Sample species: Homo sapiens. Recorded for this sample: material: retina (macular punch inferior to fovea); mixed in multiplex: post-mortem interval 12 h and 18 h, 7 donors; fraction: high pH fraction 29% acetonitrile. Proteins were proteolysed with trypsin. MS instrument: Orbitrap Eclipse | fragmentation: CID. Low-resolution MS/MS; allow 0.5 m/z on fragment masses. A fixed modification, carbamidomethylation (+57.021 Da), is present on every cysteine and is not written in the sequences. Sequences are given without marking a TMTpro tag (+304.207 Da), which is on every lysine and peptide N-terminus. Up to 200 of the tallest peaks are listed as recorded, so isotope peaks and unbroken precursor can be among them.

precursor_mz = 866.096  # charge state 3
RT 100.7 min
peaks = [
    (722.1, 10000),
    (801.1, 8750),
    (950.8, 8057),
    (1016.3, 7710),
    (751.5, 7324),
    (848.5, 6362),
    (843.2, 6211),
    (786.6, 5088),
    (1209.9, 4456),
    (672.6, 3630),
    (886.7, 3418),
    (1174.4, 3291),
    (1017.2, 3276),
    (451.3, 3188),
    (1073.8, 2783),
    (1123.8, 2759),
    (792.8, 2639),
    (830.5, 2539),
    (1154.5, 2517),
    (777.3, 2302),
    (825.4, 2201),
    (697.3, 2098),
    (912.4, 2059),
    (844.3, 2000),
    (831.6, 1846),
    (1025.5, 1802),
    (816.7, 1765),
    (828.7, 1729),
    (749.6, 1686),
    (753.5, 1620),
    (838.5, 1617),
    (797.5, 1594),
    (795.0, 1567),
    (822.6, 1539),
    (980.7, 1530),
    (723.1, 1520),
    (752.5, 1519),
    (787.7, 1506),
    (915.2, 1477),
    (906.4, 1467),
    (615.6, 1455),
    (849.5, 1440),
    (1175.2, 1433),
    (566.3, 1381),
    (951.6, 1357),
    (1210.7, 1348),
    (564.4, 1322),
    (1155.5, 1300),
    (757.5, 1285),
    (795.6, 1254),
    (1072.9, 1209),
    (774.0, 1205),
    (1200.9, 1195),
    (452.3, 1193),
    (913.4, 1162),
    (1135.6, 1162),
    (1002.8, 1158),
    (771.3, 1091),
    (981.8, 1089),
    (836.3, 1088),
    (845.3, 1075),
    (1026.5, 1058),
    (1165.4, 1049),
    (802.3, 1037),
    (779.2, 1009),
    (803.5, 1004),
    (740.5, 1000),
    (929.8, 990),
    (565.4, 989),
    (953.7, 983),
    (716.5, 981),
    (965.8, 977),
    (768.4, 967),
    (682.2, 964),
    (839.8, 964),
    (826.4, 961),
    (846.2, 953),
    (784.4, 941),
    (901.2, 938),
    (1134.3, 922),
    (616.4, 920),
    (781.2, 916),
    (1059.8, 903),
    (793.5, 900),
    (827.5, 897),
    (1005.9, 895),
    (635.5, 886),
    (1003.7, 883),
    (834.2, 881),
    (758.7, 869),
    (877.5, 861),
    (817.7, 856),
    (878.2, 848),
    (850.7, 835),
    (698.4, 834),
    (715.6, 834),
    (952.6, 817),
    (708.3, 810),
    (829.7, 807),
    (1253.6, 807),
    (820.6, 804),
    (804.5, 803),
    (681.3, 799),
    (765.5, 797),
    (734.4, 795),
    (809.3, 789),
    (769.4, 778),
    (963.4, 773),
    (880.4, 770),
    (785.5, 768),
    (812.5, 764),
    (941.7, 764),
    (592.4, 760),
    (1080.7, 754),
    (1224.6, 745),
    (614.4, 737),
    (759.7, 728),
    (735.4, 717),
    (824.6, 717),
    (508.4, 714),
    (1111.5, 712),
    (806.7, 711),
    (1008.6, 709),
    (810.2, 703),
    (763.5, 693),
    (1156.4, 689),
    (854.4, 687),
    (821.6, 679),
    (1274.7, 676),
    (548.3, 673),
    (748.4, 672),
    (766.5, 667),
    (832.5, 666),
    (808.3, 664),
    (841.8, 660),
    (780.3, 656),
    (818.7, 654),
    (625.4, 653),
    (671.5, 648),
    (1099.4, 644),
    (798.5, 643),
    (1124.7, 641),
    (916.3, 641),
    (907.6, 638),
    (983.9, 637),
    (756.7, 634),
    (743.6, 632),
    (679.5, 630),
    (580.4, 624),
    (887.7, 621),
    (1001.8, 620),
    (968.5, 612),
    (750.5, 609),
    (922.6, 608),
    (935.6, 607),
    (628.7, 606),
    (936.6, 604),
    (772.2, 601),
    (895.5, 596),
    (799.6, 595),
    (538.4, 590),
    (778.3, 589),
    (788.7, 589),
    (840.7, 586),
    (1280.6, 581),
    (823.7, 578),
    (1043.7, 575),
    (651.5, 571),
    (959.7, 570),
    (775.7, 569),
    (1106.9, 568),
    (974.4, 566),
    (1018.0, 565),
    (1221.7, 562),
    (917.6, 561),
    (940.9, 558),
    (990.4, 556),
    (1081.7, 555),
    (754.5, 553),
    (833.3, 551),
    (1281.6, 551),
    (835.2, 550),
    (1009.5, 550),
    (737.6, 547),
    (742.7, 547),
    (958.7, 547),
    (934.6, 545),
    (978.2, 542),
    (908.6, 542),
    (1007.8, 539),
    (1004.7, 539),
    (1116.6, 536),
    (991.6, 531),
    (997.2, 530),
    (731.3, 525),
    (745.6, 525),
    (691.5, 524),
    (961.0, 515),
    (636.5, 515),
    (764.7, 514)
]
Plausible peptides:
1. FEALAAHDALVELSGAMNTTAC (prob. 99%)
Share of listed intensity explained: 30%; Bond coverage: 12 of 21; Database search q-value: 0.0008; Observed mass: 2595.266 Da; Specificity: one end was not made by the enzyme; Residues whose order the peaks leave open: F1-L4, A5-L10, N18-T19
What each peak is: 722.1 [b11(2+)], 950.8 [b16(2+)], 1016.3 [b17(2+)], 843.2 [b13(2+)], 786.6 [b12(2+)], 1209.9 [b21(2+)], 672.6 [b10(2+)], 886.7 [b14(2+)], 1174.4 [b20(2+)], 1123.8 [b19(2+)], 1154.5 [y11], 825.4 [y8], 697.3 [y6], 912.4 [y9], 1025.5 [y10], 915.2 [b15(2+)], 566.3 [y5], 1155.5 [y11 M+1], 913.4 [y9 M+1], 1026.5 [y10 M+1], 768.4 [y7], 826.4 [y8 M+1], 698.4 [y6 M+1], 1253.6 [y12], 765.5 [b4]